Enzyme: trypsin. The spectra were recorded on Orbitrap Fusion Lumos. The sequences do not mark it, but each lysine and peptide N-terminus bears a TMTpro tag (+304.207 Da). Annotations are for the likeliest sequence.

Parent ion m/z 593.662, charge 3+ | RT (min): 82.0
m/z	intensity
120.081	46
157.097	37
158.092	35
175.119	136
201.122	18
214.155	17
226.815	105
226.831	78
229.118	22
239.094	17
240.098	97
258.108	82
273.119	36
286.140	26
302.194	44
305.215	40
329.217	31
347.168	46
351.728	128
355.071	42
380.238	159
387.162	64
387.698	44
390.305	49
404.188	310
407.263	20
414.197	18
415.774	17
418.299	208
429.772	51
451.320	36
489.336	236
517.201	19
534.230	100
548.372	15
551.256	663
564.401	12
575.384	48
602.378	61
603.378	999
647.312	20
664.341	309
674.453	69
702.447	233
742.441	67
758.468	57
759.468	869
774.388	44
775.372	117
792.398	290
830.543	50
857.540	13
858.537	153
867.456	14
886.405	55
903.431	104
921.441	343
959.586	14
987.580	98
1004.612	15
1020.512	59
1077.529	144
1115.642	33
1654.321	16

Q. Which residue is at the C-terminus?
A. Residue: arginine (R).

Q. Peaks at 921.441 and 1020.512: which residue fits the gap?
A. It works out to 99.071, which fits valine (V) (residue mass 99.068).

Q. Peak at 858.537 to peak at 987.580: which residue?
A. The peaks are 129.043 apart, matching glutamate (E) with residue mass 129.043.

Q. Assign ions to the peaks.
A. immonium F (120.081) | internal-VG (157.097) | y1-NH3 (158.092) | y1 (175.119) | internal-VE-CO (201.122) | internal-VE (229.118) | internal-EQ-H2O (240.098) | internal-EQ (258.108) | y2-NH3 (273.119) | internal-GVE (286.140) | cleaved tag (305.215) | y3 (347.168) | y4-NH3 (387.162) | y7-H2O++ (387.698) | a1 (390.305) | y4 (404.188) | internal-GVEQ (414.197) | b1 (418.299) | b2 (489.336) | y5-NH3 (534.230) | y5 (551.256) | a3 (575.384) | b3 (603.378) | y6-NH3 (647.312) | y6 (664.341) | a4 (674.453) | b4 (702.447) | b5-NH3 (742.441) | b5 (759.468) | y7-H2O (774.388) | y7-NH3 (775.372) | y7 (792.398) | a6 (830.543) | b6 (858.537) | y8-H2O (903.431) | y8 (921.441) | a7 (959.586) | b7 (987.580) | y9 (1020.512) | y10 (1077.529) | b8 (1115.642)

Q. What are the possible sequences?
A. LANVGVEQIFGGDR
Est. probability: 99%
Lower-ranked matches: nothing close

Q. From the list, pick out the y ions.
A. y1, y3, y4, y5, y6, y7, y8, y9 and y10.

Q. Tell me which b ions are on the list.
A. b1, b2, b3, b4, b5, b6, b7 and b8.

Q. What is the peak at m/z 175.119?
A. The annotation at m/z 175.119 is y1, which stands for the last residue (R), charge 1+.

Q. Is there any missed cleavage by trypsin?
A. The peptide contains none.